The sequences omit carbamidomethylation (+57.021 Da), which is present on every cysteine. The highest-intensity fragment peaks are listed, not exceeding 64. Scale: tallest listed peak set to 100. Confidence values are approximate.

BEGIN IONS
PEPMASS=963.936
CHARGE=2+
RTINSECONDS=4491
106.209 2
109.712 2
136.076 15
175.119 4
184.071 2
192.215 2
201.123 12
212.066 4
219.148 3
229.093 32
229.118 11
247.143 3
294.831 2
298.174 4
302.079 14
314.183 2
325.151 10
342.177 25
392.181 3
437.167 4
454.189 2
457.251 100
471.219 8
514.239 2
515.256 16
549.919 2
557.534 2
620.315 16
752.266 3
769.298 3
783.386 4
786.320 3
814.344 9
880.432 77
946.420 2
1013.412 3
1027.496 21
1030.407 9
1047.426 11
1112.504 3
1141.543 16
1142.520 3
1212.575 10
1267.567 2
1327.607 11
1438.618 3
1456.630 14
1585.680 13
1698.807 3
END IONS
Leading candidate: NNLEEDANFPYYPGQR
Certainty: 0.99
Mods: none
Molecular formula: C85H119N23O29
Theoretical neutral mass: 1925.8544 Da
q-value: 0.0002
Observed mass: 1925.857 Da
Order not shown by the fragments: P10-Y11, P13-Q15
Assignments: 136.076 -> Y immonium; 175.119 -> y1+; 212.066 -> b2-NH3+; 229.093 -> b2+; 314.183 -> a3+; 325.151 -> b3-NH3+; 342.177 -> b3+; 454.189 -> b4-NH3+; 457.251 -> y4+; 471.219 -> b4+; 620.315 -> y5+; 769.298 -> b7-NH3+; 786.320 -> b7+; 880.432 -> y7+; 1027.496 -> y8+; 1030.407 -> b9-NH3+; 1141.543 -> y9+; 1212.575 -> y10+; 1327.607 -> y11+; 1585.680 -> y13+

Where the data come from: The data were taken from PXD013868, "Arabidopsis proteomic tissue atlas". The material is from Arabidopsis thaliana. Peptides were generated by digestion with trypsin. Fragmentation was carried out by HCD, with Q Exactive HF as the instrument.